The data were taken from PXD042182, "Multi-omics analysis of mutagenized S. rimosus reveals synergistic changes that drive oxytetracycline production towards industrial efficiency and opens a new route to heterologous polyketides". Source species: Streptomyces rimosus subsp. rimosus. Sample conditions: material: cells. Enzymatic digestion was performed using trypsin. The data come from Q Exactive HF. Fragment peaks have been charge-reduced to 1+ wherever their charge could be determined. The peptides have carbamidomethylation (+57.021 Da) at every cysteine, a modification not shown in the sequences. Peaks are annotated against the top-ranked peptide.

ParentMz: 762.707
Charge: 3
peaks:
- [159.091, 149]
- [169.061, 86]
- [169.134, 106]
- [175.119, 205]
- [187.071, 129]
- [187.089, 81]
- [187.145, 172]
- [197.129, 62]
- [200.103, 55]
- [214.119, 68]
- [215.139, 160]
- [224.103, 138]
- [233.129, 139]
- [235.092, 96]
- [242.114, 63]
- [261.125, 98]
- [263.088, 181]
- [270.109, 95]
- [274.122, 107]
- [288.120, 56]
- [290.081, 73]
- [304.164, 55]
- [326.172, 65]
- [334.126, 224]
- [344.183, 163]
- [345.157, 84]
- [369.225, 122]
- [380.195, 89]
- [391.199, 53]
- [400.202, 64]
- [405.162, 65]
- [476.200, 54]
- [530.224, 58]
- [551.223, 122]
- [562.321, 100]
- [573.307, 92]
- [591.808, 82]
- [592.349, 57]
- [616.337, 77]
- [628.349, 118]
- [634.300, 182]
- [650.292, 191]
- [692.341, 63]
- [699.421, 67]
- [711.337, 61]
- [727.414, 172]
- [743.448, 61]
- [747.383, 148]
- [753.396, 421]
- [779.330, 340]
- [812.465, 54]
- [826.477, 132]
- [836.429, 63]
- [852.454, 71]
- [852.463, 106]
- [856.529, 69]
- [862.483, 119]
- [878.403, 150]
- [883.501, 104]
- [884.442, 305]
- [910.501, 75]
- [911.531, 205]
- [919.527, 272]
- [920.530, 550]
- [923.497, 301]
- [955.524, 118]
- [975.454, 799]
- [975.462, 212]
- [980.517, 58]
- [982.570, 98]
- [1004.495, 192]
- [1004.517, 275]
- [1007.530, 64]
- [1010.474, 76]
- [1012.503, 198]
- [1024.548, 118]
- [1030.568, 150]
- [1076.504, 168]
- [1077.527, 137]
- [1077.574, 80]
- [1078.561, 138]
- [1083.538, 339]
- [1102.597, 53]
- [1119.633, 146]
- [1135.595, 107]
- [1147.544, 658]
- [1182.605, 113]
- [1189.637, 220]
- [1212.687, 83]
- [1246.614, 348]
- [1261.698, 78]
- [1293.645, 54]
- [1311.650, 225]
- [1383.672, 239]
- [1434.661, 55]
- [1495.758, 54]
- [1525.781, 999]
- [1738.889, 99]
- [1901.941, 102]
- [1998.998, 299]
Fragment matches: 169.061 b2-H2O, 175.119 y1, 187.071 b2, 270.109 b3-H2O, 288.120 b3, 304.164 y2, 326.172 PVE internal, 380.195 EIH internal, 391.199 y3, 530.224 b5-H2O, 551.223 y4, 616.337 PYLEI internal, 650.292 y5, 692.341 y12 2+, 753.396 PYLEIH internal, 779.330 y6, 878.403 y7, 975.454 y8, 1076.504 y9, 1147.544 y10, 1246.614 y11, 1293.645 b12-H2O, 1311.650 b12, 1383.672 y12, 1738.889 y15, 1901.941 y16, 1998.998 y17
Proposed peptide: EGTPYLEIHVATPVEVCSER (confidence 99%)
Intensity explained: 34% | Bond coverage: 16 of 19 | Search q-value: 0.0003 | Protein's organism: Streptomyces rimosus | Neutral mass: 2285.099 Da | Stretches of unproven order: E1-G2, L6-I8